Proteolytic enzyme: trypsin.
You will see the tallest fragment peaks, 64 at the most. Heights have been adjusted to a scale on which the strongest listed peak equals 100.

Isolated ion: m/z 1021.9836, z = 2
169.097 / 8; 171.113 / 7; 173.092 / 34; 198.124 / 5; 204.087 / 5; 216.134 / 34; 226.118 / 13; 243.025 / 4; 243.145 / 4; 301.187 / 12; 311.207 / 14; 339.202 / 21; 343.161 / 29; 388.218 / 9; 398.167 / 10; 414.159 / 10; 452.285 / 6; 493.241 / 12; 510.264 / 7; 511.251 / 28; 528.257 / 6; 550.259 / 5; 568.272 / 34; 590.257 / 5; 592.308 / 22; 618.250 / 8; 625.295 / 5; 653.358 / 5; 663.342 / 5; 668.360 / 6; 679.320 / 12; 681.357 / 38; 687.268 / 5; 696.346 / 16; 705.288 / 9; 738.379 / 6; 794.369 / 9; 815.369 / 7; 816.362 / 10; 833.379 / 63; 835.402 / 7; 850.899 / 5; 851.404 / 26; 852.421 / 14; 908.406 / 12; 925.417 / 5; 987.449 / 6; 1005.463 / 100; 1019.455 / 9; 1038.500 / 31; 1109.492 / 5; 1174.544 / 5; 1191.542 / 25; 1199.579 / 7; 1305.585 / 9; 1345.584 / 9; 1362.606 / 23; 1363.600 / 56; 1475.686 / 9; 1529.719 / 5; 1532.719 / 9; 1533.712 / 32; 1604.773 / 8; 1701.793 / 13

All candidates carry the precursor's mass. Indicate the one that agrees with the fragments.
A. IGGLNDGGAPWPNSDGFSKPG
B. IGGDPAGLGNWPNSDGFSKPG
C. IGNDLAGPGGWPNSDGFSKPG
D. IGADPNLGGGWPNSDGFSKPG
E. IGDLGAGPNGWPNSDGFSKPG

IGGDPAGLGNWPNSDGFSKPG, listed as B. Matched b and y ions stand at 11 for A, 21 for B, 13 for C, 17 for D and 13 for E.

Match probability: 0.99
Assigned peaks: 169.097 [int. PA]; 171.113 [b2]; 173.092 [y2]; 198.124 [int. SK-H2O]; 216.134 [int. SK]; 226.118 [int. PAG]; 301.187 [y3]; 339.202 [int. PAGL]; 343.161 [b4]; 388.218 [y4]; 414.159 [int. PNSD]; 493.241 [b6-H2O]; 510.264 [int. PAGLGN]; 511.251 [b6]; 550.259 [b7-H2O]; 568.272 [b7]; 592.308 [y6]; 618.250 [int. PNSDGF]; 653.358 [a8]; 663.342 [b8-H2O]; 681.357 [b8]; 738.379 [b9]; 794.369 [y8]; 835.402 [b10-NH3]; 850.899 [y17²⁺]; 852.421 [b10]; 908.406 [y9]; 987.449 [y10-H2O]; 1005.463 [y10]; 1038.500 [b11]; 1191.542 [y11]; 1305.585 [y12]; 1345.584 [y13-NH3]; 1362.606 [y13]; 1475.686 [y14]; 1532.719 [y15]